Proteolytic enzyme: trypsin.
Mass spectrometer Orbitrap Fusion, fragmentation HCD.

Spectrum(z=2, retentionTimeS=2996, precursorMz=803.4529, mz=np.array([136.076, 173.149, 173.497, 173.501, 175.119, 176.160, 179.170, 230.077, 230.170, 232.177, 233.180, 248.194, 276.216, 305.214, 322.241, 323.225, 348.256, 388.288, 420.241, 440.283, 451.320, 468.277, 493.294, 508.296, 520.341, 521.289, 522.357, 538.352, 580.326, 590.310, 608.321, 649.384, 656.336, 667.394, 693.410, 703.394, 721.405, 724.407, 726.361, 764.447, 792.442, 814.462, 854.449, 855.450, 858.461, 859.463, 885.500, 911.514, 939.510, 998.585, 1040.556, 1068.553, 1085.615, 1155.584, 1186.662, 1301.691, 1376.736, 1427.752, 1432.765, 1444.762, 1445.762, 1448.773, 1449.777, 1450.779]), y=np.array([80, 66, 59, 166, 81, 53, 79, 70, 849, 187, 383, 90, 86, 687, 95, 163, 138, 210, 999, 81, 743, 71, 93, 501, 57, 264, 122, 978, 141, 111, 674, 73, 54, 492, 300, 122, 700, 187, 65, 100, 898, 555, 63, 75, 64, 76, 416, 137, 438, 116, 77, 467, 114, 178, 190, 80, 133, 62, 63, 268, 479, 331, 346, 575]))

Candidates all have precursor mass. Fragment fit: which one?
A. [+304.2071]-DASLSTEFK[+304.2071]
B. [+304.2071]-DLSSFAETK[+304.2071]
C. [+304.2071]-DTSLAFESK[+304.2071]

Answer C: [+304.2071]-DTSLAFESK[+304.2071]. Series b and y, matched ions: 4 for A, 5 for B and 16 for C.

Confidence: 99%
Peak labels:
  451.32 y1
  538.35 y2
  667.39 y3
  814.46 y4
  885.50 y5
  998.59 y6
  1085.62 y7
  1186.66 y8
  420.24 b1
  521.29 b2
  608.32 b3
  721.41 b4
  792.44 b5
  939.51 b6
  1068.55 b7
  1155.58 b8
  520.34 y2-H2O
  649.38 y3-H2O
  590.31 b3-H2O
  703.39 b4-H2O
  493.29 a2
  580.33 a3
  693.41 a4
  764.45 a5
  911.51 a6
  1040.56 a7
  305.21 tag ion